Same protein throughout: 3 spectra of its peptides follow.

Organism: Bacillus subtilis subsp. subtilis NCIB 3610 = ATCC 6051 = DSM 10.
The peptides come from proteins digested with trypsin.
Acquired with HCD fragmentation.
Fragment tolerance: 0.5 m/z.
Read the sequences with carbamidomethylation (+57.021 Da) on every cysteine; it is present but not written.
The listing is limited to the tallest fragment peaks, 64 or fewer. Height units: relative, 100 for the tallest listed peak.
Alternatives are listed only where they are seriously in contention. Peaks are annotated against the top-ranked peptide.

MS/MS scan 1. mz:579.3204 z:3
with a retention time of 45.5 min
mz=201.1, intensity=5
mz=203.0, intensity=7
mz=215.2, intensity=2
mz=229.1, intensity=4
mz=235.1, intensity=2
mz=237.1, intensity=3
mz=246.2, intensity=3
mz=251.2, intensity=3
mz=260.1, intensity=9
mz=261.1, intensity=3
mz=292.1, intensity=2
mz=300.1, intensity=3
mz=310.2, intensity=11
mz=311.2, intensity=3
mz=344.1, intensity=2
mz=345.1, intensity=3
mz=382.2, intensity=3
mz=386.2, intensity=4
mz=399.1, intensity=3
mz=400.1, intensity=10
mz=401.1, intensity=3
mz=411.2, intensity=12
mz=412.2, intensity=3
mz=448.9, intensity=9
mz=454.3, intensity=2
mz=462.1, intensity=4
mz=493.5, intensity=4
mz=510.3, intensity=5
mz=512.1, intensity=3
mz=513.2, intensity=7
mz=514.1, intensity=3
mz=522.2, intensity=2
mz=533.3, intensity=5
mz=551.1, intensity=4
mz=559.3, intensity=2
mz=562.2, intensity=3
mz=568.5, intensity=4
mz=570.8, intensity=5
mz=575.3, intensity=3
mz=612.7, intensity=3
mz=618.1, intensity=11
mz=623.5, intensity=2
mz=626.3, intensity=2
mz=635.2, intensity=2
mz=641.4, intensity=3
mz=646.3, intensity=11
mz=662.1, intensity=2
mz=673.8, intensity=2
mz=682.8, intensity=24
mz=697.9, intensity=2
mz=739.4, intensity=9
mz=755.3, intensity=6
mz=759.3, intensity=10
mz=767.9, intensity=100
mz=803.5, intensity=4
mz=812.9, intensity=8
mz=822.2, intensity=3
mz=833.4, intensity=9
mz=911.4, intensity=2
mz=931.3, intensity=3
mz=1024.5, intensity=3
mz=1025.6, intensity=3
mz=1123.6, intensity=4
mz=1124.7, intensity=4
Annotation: 767.9 y13^2 | 682.8 y11^2 | 411.2 y3 | 310.2 y2 | 618.1 y10^2 | 833.4 y14^2 | 739.4 y12^2 | 260.1 b3 | 203.0 b2 | 510.3 y4 | 568.5 y9^2 | 412.2 y3 iso1 | 292.1 y2-18 | 623.5 y5
ID: AMGLEVIRDQIVTYK, 0.99

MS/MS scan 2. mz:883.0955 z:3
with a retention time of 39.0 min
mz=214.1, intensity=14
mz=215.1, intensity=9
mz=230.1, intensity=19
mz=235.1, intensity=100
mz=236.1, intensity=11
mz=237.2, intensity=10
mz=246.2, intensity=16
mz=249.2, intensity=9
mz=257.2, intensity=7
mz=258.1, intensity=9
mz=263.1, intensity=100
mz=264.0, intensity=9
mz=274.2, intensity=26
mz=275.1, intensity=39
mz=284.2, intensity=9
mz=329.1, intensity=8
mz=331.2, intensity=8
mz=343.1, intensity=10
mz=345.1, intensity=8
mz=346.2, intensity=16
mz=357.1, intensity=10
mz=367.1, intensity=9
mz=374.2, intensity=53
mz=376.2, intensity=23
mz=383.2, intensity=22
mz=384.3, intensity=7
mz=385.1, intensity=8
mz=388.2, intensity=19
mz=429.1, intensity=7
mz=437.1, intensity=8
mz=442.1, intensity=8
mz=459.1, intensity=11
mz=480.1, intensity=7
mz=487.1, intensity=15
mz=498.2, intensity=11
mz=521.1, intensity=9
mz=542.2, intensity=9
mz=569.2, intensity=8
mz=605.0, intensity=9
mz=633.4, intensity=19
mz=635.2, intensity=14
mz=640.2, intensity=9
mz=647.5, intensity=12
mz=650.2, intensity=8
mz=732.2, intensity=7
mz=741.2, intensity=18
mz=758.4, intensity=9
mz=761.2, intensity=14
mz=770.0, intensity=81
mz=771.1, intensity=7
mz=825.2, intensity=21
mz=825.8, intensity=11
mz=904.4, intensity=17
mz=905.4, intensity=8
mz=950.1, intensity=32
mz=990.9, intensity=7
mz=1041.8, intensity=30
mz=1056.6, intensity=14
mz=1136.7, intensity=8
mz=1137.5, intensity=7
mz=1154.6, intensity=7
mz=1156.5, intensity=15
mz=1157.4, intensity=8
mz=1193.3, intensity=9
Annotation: 235.1 a2 | 263.1 b2 | 770.0 y14^2 | 950.1 y17^2 | 376.2 b3 | 383.2 y3 | 904.4 y8 | 246.2 y2 | 1056.6 y19^2 | 498.2 y4 | 1193.3 y21^2 | 640.2 y6 | 569.2 y5 | 905.4 y8 iso1 | 650.2 b5 | 384.3 y3 iso1 | 1154.6 y10
ID: VYICNVMTQPGETLHYTAADHVK, 0.99

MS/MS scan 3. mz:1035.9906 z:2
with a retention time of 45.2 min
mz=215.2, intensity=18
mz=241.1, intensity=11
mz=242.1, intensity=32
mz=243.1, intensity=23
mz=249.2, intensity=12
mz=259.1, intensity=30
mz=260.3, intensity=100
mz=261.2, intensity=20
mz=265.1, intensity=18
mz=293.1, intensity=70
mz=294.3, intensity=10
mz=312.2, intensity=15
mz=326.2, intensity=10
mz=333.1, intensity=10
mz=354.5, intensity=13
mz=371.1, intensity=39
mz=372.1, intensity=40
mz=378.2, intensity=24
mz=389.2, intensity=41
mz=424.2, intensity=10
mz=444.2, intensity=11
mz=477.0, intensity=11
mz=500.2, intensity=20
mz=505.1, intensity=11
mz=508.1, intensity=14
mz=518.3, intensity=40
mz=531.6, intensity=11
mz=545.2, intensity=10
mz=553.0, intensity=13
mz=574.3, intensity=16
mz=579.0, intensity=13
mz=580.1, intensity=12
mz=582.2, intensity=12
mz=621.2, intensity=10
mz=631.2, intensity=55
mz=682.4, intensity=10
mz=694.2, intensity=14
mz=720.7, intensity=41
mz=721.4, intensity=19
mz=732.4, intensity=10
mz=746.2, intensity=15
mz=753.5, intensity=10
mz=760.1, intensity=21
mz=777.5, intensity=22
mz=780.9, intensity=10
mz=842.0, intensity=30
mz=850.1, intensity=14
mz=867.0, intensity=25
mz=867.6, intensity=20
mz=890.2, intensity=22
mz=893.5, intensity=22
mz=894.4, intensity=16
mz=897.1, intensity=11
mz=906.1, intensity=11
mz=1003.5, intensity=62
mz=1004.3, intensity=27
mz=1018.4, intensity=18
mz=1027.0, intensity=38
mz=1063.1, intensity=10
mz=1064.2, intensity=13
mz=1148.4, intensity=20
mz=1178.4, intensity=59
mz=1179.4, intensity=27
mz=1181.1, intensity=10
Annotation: 260.3 y2 | 293.1 b2 | 1178.4 b10 | 631.2 y5 | 389.2 y3 | 720.7 b12^2 | 518.3 y4 | 1027.0 precursor-18^2 | 242.1 y2-18 | 1179.4 b10 iso1 | 893.5 y7 | 760.1 y13^2 | 500.2 y4-18 | 265.1 a2 | 746.2 y6 | 553.0 b4 | 424.2 b3
ID: YEMESARPVDFDIEELK, 0.99

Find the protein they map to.
Gluconeogenesis factor (mgfK, O06974).

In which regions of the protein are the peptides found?
VYICNVMTQPGETLHYTAADHVK (214-236), YEMESARPVDFDIEELK (265-281), AMGLEVIRDQIVTYK (282-296).

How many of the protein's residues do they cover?
17%, that is 55 of 317 residues.